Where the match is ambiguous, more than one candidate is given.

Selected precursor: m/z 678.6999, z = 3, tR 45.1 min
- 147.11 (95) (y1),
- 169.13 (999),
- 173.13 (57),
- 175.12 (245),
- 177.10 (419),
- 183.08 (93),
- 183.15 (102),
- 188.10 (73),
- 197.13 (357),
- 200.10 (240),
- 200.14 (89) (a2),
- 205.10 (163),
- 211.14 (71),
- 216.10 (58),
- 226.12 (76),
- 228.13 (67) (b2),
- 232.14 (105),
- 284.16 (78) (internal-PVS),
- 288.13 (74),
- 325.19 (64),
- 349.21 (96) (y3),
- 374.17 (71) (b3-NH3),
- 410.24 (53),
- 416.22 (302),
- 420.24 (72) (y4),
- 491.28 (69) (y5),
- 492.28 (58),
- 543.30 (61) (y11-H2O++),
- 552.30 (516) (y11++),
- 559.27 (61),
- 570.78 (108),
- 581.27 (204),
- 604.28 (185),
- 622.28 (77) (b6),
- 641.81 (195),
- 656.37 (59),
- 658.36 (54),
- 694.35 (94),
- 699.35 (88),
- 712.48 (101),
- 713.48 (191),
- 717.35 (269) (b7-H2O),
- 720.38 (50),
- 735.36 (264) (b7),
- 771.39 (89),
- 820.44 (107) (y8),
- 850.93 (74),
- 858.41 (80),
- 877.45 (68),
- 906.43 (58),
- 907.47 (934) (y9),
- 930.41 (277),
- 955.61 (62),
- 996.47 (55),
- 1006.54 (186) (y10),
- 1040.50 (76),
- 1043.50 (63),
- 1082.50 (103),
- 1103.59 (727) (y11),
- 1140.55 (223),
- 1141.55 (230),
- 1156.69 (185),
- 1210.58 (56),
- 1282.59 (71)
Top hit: QVYSGSLPVPVSSELAATTK - 0.99
Elemental formula: C90H148N22O31
Intensity explained: 36%
Bond coverage: 11 of 19
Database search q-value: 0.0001
From protein: valine--tRNA ligase (TGGT1_253290, S7W1N6)
Residues whose order the peaks leave open: Q1-V2, Y3-S6, P8-V9, S13-L15

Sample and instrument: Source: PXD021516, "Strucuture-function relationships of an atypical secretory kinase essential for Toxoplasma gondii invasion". Sample source (organism): Toxoplasma gondii GT1. Proteins were subjected to digestion with trypsin. Instrument used: Q Exactive Plus.